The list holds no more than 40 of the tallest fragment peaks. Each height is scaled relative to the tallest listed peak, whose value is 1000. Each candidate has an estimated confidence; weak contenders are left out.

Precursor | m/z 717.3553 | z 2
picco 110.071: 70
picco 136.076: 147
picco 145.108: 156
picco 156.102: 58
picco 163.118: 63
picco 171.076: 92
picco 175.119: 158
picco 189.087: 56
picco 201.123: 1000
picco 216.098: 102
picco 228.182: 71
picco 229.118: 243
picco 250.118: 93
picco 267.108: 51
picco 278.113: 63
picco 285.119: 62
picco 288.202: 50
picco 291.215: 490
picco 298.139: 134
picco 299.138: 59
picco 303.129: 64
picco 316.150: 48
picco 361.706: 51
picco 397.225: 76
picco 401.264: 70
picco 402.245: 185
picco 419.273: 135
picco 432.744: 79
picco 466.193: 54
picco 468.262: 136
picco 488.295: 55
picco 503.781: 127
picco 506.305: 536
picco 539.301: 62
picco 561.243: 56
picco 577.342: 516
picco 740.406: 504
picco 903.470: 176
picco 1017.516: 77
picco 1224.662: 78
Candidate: DISTNYYASQK[+144.1021]
Probability correct: 0.99
Modifications: an iTRAQ 4-plex tag on K11; Chemical formula: C60[13C]3H96N15[15N]O22; Monoisotopic mass: 1432.6956 Da; Precursor mass error: +0.3 ppm; Share of listed intensity explained: 80%; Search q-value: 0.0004; Source protein: Endoplasmin (Hsp90b1, P08113); Location: 672-682; Neutral mass: 1432.696 Da; Residues whose order the peaks leave open: D1-I2
Ions assigned:
* 136.076 = Y immonium
* 145.108 = intact tag
* 171.076 = internal-ST-18
* 189.087 = internal-ST
* 201.123 = a2
* 216.098 = internal-TN
* 229.118 = b2
* 250.118 = internal-NY-28
* 278.113 = internal-NY
* 285.119 = internal-STN-18
* 291.215 = y1
* 298.139 = b3-18
* 303.129 = internal-STN
* 316.150 = b3
* 401.264 = y2-18
* 402.245 = y2-17
* 419.273 = y2
* 466.193 = internal-STNY
* 488.295 = y3-18
* 506.305 = y3
* 577.342 = y4
* 740.406 = y5
* 903.470 = y6
* 1017.516 = y7

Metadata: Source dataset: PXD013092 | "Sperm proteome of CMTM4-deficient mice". The analysed material came from Mus musculus. The sample: material: sperm; itraq mix: Cmtm4 knockout and wild type. Proteolysis was carried out with trypsin. Tandem mass spectra were obtained on Q Exactive.